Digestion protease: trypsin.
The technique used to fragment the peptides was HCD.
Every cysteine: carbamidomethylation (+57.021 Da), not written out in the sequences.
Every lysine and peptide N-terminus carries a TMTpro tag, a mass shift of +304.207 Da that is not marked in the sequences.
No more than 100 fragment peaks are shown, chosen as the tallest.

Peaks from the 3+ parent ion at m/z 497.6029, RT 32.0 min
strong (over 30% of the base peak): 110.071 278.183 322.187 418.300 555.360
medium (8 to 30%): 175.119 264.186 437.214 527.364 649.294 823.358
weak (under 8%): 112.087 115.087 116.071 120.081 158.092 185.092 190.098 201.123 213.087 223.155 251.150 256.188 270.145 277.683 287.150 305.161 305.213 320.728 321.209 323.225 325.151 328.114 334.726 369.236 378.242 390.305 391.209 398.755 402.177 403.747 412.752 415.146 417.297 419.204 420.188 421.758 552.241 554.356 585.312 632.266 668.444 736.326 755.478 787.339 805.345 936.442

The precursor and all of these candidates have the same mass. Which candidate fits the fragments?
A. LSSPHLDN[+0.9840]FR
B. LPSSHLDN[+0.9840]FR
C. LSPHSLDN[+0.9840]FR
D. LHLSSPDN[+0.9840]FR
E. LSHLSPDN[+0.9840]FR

(D)

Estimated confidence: confident
Peak labels: y1 at 175.12, y2 at 322.19, y3 at 437.21, y4 at 552.24, y5 at 649.29, y5^2+ at 325.15, y6 at 736.33, y7 at 823.36, y8 at 936.44, b1 at 418.30, b2 at 555.36, b2^2+ at 278.18, b3 at 668.44, b3^2+ at 334.73, b4 at 755.48, b4^2+ at 378.24, b5^2+ at 421.76, b8^2+ at 585.31, y1-17 at 158.09, y2-17 at 305.16, y3-18 at 419.20, y3-17 at 420.19, y5-17 at 632.27, y7-18 at 805.35, b4-18^2+ at 369.24, b5-18^2+ at 412.75, a1 at 390.31, a2 at 527.36, int(SP) at 185.09, int(LS) at 201.12, int(PD) at 213.09, int(HL-28) at 223.16, int(HL) at 251.15, int(PDN[+0.9840]) at 328.11, int(SPDN[+0.9840]) at 415.15, imm. H at 110.07, imm. R-17 at 112.09, imm. F at 120.08, cleaved tag at 305.21